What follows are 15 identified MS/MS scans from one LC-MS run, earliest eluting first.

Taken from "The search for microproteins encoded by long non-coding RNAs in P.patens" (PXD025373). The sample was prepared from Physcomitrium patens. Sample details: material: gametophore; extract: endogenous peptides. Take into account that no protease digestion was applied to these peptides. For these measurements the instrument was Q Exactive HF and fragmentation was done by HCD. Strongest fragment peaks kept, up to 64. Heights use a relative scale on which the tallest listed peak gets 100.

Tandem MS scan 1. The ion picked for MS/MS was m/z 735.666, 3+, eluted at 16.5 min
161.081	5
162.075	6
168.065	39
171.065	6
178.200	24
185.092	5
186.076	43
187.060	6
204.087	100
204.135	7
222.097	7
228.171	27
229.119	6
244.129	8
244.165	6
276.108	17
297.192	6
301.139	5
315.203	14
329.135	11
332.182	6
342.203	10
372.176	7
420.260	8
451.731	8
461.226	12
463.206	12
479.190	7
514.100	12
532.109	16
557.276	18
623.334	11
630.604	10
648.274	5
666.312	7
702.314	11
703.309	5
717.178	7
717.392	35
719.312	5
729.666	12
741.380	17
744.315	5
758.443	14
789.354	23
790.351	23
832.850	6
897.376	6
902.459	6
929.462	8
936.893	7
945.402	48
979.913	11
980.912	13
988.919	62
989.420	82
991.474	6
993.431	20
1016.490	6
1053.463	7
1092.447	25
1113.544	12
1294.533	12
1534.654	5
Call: KDPNSSDSSSSPSTSPADDVPK
Posterior probability: 0.90
Alternative assignments: n/a
Calculated mass: 2203.9717 Da
Peaks accounted for: 244.13 = b2 | 244.17 = y2 | 557.28 = y11^2 | 729.67 = prec-H2O^3 | 741.38 = y7 | 744.32 = b7 | 929.46 = y9 | 1016.49 = y10 | 1092.45 = b11 | 1113.54 = y11

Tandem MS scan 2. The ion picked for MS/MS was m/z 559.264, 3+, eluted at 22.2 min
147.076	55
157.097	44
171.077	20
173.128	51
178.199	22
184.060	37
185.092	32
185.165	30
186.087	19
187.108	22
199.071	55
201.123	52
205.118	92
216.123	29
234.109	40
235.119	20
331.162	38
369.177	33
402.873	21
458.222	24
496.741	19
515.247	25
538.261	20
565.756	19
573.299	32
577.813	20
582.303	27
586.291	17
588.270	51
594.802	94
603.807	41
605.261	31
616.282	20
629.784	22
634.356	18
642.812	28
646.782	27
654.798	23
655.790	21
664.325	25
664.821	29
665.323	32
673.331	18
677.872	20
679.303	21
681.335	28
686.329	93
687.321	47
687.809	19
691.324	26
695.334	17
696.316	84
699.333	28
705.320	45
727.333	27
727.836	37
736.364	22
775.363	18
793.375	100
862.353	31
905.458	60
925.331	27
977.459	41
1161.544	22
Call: PPSPPTSEPSPSPSPSQ
Posterior probability: 0.90
Alternative assignments: n/a
Calculated mass: 1674.7737 Da
Peaks accounted for: 147.08 = y1 | 234.11 = y2 | 331.16 = y3 | 515.25 = y5 | 664.33 = b7 | 699.33 = y7 | 775.36 = b8-H2O | 793.38 = b8 | 977.46 = b10 | 1161.54 = b12

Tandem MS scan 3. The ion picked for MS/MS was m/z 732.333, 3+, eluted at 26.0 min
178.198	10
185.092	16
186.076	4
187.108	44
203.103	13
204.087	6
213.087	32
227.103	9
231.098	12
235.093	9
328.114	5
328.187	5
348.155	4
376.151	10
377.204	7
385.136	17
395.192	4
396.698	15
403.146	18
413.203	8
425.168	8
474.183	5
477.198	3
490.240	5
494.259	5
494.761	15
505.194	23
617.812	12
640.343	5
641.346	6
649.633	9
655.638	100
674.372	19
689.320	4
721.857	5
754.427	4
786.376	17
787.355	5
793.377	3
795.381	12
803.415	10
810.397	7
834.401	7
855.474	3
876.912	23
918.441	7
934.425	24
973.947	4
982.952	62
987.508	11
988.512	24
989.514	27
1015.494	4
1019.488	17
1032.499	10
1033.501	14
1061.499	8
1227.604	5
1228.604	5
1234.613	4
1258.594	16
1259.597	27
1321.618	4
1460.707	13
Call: ETPDYEPESKTDEPSITEK
Posterior probability: 0.99
Alternative assignments: n/a
Calculated mass: 2193.9801 Da
Peaks accounted for: 203.10 = a2 | 213.09 = b2-H2O | 231.10 = b2 | 376.15 = internal-PDY | 377.20 = y3 | 425.17 = b4-H2O | 477.20 = internal-TPDY | 505.19 = internal-PDYE | 617.81 = y11^2 | 655.64 = y17^3 | 674.37 = y6 | 689.32 = y18^3 | 721.86 = y13-H2O^2 | 795.38 = y14^2 | 803.42 = y7 | 876.91 = y15^2 | 918.44 = y8 | 934.43 = y16^2 | 973.95 = y17-H2O^2 | 982.95 = y17^2 | 1019.49 = y9 | 1234.61 = y11 | 1460.71 = y13

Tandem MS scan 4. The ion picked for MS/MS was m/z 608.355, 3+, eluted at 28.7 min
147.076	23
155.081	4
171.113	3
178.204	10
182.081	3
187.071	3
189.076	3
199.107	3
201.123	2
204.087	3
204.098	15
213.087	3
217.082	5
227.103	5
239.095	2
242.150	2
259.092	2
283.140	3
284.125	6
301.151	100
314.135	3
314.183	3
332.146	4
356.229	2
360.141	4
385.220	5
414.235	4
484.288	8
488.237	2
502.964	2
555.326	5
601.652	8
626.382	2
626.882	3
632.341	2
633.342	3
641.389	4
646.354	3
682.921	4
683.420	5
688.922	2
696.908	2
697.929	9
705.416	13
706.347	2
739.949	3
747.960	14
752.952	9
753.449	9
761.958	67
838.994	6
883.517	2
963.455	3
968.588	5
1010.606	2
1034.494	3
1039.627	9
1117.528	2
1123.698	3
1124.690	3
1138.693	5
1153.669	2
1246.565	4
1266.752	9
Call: GAKGAVAKAGAKIQSALPGQ
Posterior probability: 0.99
Alternative assignments: n/a
Calculated mass: 1822.0425 Da
Peaks accounted for: 147.08 = y1 | 155.08 = internal-PG | 171.11 = internal-AV | 187.07 = y2-NH3 | 204.10 = y2 | 242.15 = internal-IQ | 283.14 = y3-H2O | 284.13 = y3-NH3 | 301.15 = y3 | 314.18 = b4 | 356.23 = internal-KGAV | 385.22 = b5 | 414.24 = y4 | 484.29 = b6 | 555.33 = b7 | 626.38 = b14^2 | 626.88 = b14^2 13C | 683.42 = b8 | 696.91 = b16-NH3^2 | 705.42 = b16^2 | 752.95 = b17-H2O^2 | 753.45 = b17-NH3^2 | 761.96 = b17^2 | 838.99 = b19^2 | 883.52 = y19^2 | 1010.61 = b12 | 1123.70 = b13

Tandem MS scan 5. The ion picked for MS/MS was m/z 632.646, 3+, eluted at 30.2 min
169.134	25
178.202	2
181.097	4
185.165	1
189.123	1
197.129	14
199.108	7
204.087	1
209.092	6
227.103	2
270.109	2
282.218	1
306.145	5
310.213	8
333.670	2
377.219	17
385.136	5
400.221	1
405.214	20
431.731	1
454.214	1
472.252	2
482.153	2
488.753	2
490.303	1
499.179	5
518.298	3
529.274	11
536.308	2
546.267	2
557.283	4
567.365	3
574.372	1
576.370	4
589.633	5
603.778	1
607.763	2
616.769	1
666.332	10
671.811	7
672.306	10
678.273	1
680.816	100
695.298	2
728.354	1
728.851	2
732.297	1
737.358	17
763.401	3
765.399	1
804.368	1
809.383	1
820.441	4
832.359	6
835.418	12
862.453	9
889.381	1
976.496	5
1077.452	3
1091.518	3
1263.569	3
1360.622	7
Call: EPPVLPGDDNPVHGPGGNK
Posterior probability: 0.99
Alternative assignments: n/a
Calculated mass: 1894.9173 Da
Peaks accounted for: 169.13 = internal-PV-CO | 197.13 = internal-PV | 199.11 = a2 | 209.09 = b2-H2O | 227.10 = b2 | 270.11 = internal-PGD | 306.15 = b3-H2O | 310.21 = internal-PVL | 333.67 = y7^2 | 385.14 = internal-PGDD | 405.21 = b4-H2O | 431.73 = y9^2 | 472.25 = y5 | 488.75 = y10^2 | 499.18 = internal-PGDDN | 518.30 = b5-H2O | 529.27 = y6 | 536.31 = b5 | 546.27 = y11^2 | 557.28 = y17^3 | 589.63 = y18^3 | 603.78 = y12^2 | 666.33 = y7 | 671.81 = y14-H2O^2 | 672.31 = y14-NH3^2 | 680.82 = y14^2 | 728.35 = y15-H2O^2 | 728.85 = y15-NH3^2 | 737.36 = y15^2 | 765.40 = y8 | 809.38 = b17-H2O^2 | 835.42 = y17^2 | 862.45 = y9 | 976.50 = y10 | 1091.52 = y11 | 1263.57 = y13 | 1360.62 = y14

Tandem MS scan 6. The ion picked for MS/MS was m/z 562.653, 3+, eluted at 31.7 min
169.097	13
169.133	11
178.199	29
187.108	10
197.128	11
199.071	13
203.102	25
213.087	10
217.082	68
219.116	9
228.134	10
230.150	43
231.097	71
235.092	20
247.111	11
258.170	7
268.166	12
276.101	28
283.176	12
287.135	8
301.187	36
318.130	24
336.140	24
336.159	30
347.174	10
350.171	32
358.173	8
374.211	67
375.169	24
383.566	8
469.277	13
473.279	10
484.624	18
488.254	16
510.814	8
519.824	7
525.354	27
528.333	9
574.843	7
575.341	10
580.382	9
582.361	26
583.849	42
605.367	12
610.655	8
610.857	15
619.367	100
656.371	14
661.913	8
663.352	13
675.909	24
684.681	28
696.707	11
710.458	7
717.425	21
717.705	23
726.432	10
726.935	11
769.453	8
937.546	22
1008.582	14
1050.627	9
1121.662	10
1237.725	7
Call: TKAPALKVAASQAITES
Posterior probability: 0.99
Alternative assignments: n/a
Calculated mass: 1684.9359 Da
Peaks accounted for: 169.10 = internal-AP | 203.10 = internal-TE-CO | 213.09 = internal-TE-H2O | 217.08 = y2-H2O | 230.15 = b2 | 231.10 = internal-TE | 235.09 = y2 | 283.18 = b3-H2O | 287.14 = internal-ASQ | 301.19 = b3 | 318.13 = y3-H2O | 336.14 = y3 | 358.17 = internal-AASQ | 469.28 = b5 | 510.81 = b11-H2O^2 | 519.82 = b11^2 | 574.84 = b12-H2O^2 | 575.34 = b12-H2O^2 13C | 580.38 = internal-PALKVA | 582.36 = b6 | 583.85 = b12^2 | 610.86 = b13-NH3^2 | 619.37 = b13^2 | 675.91 = b14^2 | 710.46 = b7 | 717.43 = b15-H2O^2 | 726.43 = b15^2 | 726.94 = b15^2 13C | 1237.73 = b13

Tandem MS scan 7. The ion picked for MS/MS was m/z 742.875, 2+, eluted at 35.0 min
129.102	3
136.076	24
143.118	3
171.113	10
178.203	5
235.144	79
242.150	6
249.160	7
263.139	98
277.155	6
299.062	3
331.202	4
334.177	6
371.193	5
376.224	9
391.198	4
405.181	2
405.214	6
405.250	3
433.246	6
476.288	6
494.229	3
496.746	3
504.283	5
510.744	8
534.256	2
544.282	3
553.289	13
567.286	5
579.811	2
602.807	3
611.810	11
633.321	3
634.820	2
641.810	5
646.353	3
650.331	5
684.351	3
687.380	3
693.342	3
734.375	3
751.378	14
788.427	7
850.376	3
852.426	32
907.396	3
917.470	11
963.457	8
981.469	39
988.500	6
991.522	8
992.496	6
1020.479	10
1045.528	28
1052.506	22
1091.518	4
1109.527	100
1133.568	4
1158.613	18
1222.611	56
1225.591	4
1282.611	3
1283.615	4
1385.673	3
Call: VYLGAETTRSM(+15.99)GLA
Posterior probability: 0.99
Alternative assignments: n/a
Calculated mass: 1483.7341 Da
Peaks accounted for: 136.08 = immonium Y | 143.12 = internal-LG-CO | 171.11 = internal-LG | 235.14 = a2 | 242.15 = y3-H2O | 249.16 = internal-YL-CO | 263.14 = b2 | 277.16 = internal-YL | 334.18 = internal-YLG | 371.19 = internal-LGAE | 376.22 = b3 | 405.18 = internal-SM(+15.99)GL | 405.21 = internal-YLGA | 405.25 = a4 | 433.25 = b4 | 476.29 = a5 | 494.23 = y5 | 504.28 = b5 | 579.81 = y12-CH4SO^2 | 602.81 = y12-H2O^2 | 611.81 = y12^2 | 633.32 = b6 | 641.81 = b12^2 | 650.33 = y6 | 687.38 = y7-CH4SO | 693.34 = y13^2 | 734.38 = b7 | 751.38 = y7 | 788.43 = y8-CH4SO | 852.43 = y8 | 917.47 = y9-CH4SO | 963.46 = y9-H2O | 981.47 = y9 | 991.52 = b9 | 1045.53 = y11-CH4SO | 1052.51 = y10 | 1091.52 = y11-H2O | 1109.53 = y11 | 1158.61 = y12-CH4SO | 1222.61 = y12 | 1225.59 = b11 | 1282.61 = b12 | 1283.62 = b12 13C | 1385.67 = y13

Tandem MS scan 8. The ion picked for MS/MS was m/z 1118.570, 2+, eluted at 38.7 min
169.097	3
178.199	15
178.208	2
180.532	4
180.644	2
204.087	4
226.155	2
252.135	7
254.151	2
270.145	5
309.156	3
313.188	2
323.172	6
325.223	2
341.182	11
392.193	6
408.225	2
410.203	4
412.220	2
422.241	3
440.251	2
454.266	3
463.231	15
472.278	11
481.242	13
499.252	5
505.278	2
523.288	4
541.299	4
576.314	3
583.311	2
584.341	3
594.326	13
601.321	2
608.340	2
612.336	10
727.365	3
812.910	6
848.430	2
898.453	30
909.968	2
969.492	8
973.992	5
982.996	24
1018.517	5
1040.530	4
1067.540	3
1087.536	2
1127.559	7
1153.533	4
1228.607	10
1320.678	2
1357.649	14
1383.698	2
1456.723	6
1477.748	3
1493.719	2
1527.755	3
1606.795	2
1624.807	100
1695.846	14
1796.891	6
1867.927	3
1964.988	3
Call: ISAPATAPAVETSAAPAEEPKVE
Posterior probability: 0.99
Alternative assignments: n/a
Calculated mass: 2235.1271 Da
Peaks accounted for: 169.10 = internal-AP | 226.16 = internal-PK | 252.14 = internal-PAT-H2O | 254.15 = b3-H2O | 270.15 = internal-PAT | 325.22 = internal-PKV | 341.18 = internal-APAT | 422.24 = b5-H2O | 440.25 = b5 | 454.27 = y4-H2O | 472.28 = y4 | 523.29 = b6-H2O | 541.30 = b6 | 583.31 = y5-H2O | 584.34 = a7 | 594.33 = b7-H2O | 601.32 = y5 | 612.34 = b7 | 812.91 = y16^2 | 848.43 = y17^2 | 898.45 = y8 | 969.49 = y9 | 973.99 = y20-H2O^2 | 983.00 = y20^2 | 1018.52 = y21^2 | 1040.53 = y10 | 1127.56 = y11 | 1228.61 = y12 | 1320.68 = b15-H2O | 1357.65 = y13 | 1456.72 = y14 | 1527.76 = y15 | 1606.80 = y16-H2O | 1624.81 = y16 | 1695.85 = y17 | 1796.89 = y18 | 1867.93 = y19 | 1964.99 = y20

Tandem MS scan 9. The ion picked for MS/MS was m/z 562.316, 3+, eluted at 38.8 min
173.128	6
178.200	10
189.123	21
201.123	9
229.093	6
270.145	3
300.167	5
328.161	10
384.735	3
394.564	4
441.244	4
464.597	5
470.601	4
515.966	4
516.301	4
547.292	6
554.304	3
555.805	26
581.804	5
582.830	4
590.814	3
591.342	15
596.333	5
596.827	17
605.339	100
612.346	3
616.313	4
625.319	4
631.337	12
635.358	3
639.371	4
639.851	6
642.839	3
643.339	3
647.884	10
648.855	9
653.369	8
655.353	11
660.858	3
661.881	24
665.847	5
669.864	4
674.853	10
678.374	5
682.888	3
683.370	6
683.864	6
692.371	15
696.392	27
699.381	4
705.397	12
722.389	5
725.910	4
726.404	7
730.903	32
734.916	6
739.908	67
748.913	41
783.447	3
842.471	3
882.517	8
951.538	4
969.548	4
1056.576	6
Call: GSGPRVTKVGGNVISSLG
Posterior probability: 0.99
Alternative assignments: n/a
Calculated mass: 1683.9268 Da
Peaks accounted for: 173.13 = internal-VT-CO | 189.12 = y2 | 201.12 = internal-VT | 229.09 = internal-GGN | 328.16 = internal-VGGN | 547.29 = b12-NH3^2 | 554.30 = b6 | 555.81 = b12^2 | 596.33 = b13-H2O^2 | 596.83 = b13-NH3^2 | 605.34 = b13^2 | 653.37 = b14-NH3^2 | 655.35 = b7 | 661.88 = b14^2 | 696.39 = b15-H2O^2 | 705.40 = b15^2 | 739.91 = b16-H2O^2 | 748.91 = b16^2 | 783.45 = b8 | 882.52 = b9

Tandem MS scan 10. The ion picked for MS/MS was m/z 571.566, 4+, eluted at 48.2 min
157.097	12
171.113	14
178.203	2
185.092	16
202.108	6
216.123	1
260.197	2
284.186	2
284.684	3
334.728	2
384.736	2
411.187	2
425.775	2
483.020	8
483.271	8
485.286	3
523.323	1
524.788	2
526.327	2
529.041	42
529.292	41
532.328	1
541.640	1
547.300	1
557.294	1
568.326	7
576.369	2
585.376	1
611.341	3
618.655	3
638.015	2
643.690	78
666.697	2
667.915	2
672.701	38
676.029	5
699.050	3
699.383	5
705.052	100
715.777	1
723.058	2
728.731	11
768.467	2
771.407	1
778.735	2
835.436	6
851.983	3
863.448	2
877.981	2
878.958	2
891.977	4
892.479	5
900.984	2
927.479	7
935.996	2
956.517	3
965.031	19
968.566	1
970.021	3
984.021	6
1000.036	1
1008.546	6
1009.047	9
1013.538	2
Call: VAPSPEVRQQLLERYEQIK
Posterior probability: 0.90
Alternative assignments: n/a
Calculated mass: 2282.2383 Da
Peaks accounted for: 157.10 = internal-PS-CO | 171.11 = b2 | 185.09 = internal-PS | 260.20 = y2 | 411.19 = internal-PSPE | 483.27 = y11^3 | 529.04 = y17^4 | 529.29 = y17^4 13C | 568.33 = y13^3 | 611.34 = y14^3 | 643.69 = y15^3 | 672.70 = y16^3 | 705.05 = y17^3 | 728.73 = y18^3 | 851.98 = y13^2 | 956.52 = y15-NH3^2 | 965.03 = y15^2 | 1000.04 = y16-NH3^2 | 1008.55 = y16^2 | 1009.05 = y16^2 13C

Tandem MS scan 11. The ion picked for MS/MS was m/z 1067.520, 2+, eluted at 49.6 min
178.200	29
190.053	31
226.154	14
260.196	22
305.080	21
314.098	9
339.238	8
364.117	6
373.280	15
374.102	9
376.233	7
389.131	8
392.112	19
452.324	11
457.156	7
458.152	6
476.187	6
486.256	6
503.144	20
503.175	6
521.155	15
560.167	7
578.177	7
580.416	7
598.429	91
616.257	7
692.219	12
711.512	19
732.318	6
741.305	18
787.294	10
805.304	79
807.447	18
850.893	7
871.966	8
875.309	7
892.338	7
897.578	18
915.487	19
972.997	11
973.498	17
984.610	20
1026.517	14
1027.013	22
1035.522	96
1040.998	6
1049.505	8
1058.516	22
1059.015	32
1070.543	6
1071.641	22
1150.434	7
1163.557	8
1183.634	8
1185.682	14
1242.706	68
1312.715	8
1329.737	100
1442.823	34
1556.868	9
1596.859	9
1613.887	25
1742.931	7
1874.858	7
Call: (+42.01)-M(+15.99)DSEGNLSGNSSGELPKILK
Posterior probability: 0.99
Alternative assignments: n/a
Calculated mass: 2133.0260 Da
Peaks accounted for: 190.05 = b1 | 226.15 = internal-PK | 260.20 = y2 | 305.08 = b2 | 339.24 = internal-LPK | 364.12 = a3 | 373.28 = y3 | 374.10 = b3-H2O | 389.13 = internal-DSEG | 392.11 = b3 | 452.32 = internal-LPKI | 457.16 = b4-CH4SO | 503.14 = b4-H2O | 521.16 = b4 | 560.17 = b5-H2O | 578.18 = b5 | 598.43 = y5 | 692.22 = b6 | 711.51 = y6 | 741.31 = b7-CH4SO | 787.29 = b7-H2O | 805.30 = b7 | 807.45 = y16^2 | 871.97 = y17^2 | 875.31 = b8-NH3 | 892.34 = b8 | 897.58 = y8 | 915.49 = y18^2 | 973.00 = y19^2 | 973.50 = y19^2 13C | 984.61 = y9 | 1035.52 = prec-CH4SO^2 | 1058.52 = prec-H2O^2 | 1059.02 = prec-NH3^2 | 1071.64 = y10 | 1150.43 = b11 | 1185.68 = y11 | 1242.71 = y12 | 1312.72 = y13-NH3 | 1329.74 = y13 | 1442.82 = y14 | 1556.87 = y15 | 1596.86 = y16-NH3 | 1613.89 = y16 | 1742.93 = y17 | 1874.86 = b18

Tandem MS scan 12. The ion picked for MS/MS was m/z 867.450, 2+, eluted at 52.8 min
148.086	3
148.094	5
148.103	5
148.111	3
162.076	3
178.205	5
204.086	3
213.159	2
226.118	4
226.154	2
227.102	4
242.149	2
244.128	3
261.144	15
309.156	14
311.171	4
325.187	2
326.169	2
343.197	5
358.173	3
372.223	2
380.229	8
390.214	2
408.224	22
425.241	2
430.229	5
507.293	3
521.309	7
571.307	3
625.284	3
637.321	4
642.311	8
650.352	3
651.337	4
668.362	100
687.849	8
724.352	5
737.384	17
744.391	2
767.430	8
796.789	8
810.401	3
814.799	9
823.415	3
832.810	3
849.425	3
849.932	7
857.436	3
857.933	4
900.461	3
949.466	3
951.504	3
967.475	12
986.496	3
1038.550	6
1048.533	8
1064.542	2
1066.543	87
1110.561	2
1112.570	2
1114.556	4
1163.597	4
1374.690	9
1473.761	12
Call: DKVSPDPEVVPPNVLE
Posterior probability: 0.99
Alternative assignments: n/a
Calculated mass: 1732.8883 Da
Peaks accounted for: 213.16 = internal-VL | 226.12 = b2-H2O | 227.10 = b2-NH3 | 244.13 = b2 | 261.14 = y2 | 309.16 = internal-PPN | 311.17 = internal-PNV | 325.19 = b3-H2O | 326.17 = b3-NH3 | 343.20 = b3 | 408.22 = internal-VPPN | 425.24 = internal-PEVV | 430.23 = b4 | 521.31 = internal-PPNVL | 571.31 = y5 | 625.28 = b6-NH3 | 637.32 = internal-PDPEVV | 642.31 = b6 | 650.35 = y6-H2O | 651.34 = y6-NH3 | 668.36 = y6 | 687.85 = b13^2 | 737.38 = b14^2 | 767.43 = y7 | 949.47 = b9-H2O | 967.48 = b9 | 1038.55 = a10 | 1048.53 = b10-H2O | 1066.54 = b10 | 1163.60 = b11 | 1374.69 = b13 | 1473.76 = b14

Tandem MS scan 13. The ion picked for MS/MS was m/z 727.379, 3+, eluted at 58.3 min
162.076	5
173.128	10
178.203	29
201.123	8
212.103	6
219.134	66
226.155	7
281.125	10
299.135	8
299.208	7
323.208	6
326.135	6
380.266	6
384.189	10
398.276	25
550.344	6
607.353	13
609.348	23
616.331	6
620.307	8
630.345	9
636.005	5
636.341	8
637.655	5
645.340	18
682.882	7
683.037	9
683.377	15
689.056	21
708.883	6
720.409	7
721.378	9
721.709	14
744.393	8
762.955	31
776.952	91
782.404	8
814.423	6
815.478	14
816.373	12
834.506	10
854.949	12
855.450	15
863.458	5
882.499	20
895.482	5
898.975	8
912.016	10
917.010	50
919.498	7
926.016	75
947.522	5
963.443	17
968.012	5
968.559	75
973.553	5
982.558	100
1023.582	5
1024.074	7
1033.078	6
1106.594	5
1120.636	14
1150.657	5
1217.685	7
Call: (+42.01)-ATEKSGAEFPPKIVEVAHLD
Posterior probability: 0.90
Alternative assignments: n/a
Calculated mass: 2179.1161 Da
Peaks accounted for: 326.14 = b3-H2O | 384.19 = y3 | 609.35 = y11^2 | 682.88 = y12^2 | 721.38 = prec-H2O^3 | 721.71 = prec-NH3^3 | 782.40 = y7 | 816.37 = b8 | 854.95 = y16^2 | 855.45 = y16^2 13C | 863.46 = b16^2 | 895.48 = y8 | 898.98 = b17^2 | 963.44 = b9 | 1023.58 = y9 | 1120.64 = y10 | 1217.69 = y11

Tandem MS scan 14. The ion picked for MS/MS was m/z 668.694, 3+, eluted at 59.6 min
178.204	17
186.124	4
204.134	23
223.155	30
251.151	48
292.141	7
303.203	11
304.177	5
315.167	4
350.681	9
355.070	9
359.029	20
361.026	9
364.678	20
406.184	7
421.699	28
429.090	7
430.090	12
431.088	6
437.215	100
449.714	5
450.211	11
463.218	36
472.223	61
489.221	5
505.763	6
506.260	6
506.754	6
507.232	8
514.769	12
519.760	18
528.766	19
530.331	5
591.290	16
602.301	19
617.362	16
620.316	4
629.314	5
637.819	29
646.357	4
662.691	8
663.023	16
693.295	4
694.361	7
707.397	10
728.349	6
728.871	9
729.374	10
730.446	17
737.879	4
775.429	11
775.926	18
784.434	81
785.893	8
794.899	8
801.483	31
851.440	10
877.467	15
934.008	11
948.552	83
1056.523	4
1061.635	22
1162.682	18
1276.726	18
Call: HLADPGHNTIFALSNLVGK
Posterior probability: 0.99
Alternative assignments: n/a
Calculated mass: 2003.0589 Da
Peaks accounted for: 186.12 = y2-H2O | 204.13 = y2 | 223.16 = a2 | 251.15 = b2 | 292.14 = internal-PGH | 303.20 = y3 | 304.18 = b3-H2O | 315.17 = internal-LSN | 364.68 = b7^2 | 406.18 = internal-PGHN | 421.70 = b8^2 | 437.22 = b4 | 463.22 = b9-H2O^2 | 472.22 = b9^2 | 507.23 = internal-PGHNT | 519.76 = b10-H2O^2 | 528.77 = b10^2 | 530.33 = y5 | 591.29 = b6 | 602.30 = b11^2 | 617.36 = y6 | 620.32 = internal-PGHNTI | 637.82 = b12^2 | 662.69 = prec-H2O^3 | 663.02 = prec-NH3^3 | 694.36 = b13^2 | 707.40 = y13^2 | 728.35 = b7 | 728.87 = b14-H2O^2 | 729.37 = b14-H2O^2 13C | 730.45 = y7 | 737.88 = b14^2 | 775.43 = y15-H2O^2 | 775.93 = y15-NH3^2 | 784.43 = y15^2 | 785.89 = b15-H2O^2 | 794.90 = b15^2 | 801.48 = y8 | 851.44 = b16^2 | 877.47 = y17^2 | 934.01 = y18^2 | 948.55 = y9 | 1056.52 = b10 | 1061.64 = y10 | 1162.68 = y11 | 1276.73 = y12

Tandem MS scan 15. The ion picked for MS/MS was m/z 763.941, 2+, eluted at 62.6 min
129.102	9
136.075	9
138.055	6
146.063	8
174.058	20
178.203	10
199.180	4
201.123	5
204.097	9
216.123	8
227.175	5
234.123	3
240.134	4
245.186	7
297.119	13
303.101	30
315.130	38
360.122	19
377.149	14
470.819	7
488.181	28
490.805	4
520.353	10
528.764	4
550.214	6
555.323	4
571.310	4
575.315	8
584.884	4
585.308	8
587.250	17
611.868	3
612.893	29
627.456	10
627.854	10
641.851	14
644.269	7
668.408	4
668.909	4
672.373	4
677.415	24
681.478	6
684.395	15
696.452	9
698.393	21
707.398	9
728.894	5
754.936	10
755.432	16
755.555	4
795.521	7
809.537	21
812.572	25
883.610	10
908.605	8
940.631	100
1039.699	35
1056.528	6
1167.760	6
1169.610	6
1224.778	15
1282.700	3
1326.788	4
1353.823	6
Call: (+42.01)-MEGQVGAGKRILIL
Posterior probability: 0.99
Alternative assignments: n/a
Calculated mass: 1525.8650 Da
Peaks accounted for: 146.06 = a1 | 174.06 = b1 | 227.18 = y2-H2O | 245.19 = y2 | 297.12 = internal-EGQ-H2O | 303.10 = b2 | 315.13 = internal-EGQ | 360.12 = b3 | 470.82 = y9^2 | 488.18 = b4 | 520.35 = y10^2 | 528.76 = b10^2 | 585.31 = b11^2 | 587.25 = b5 | 612.89 = y12^2 | 627.46 = y5 | 641.85 = b12^2 | 644.27 = b6 | 668.41 = y13-H2O^2 | 668.91 = y13-H2O^2 13C | 677.42 = y13^2 | 698.39 = b13^2 | 754.94 = prec-H2O^2 | 755.43 = prec-NH3^2 | 755.56 = y6 | 812.57 = y7 | 883.61 = y8 | 940.63 = y9 | 1039.70 = y10 | 1056.53 = b10 | 1167.76 = y11 | 1169.61 = b11 | 1224.78 = y12 | 1282.70 = b12 | 1353.82 = y13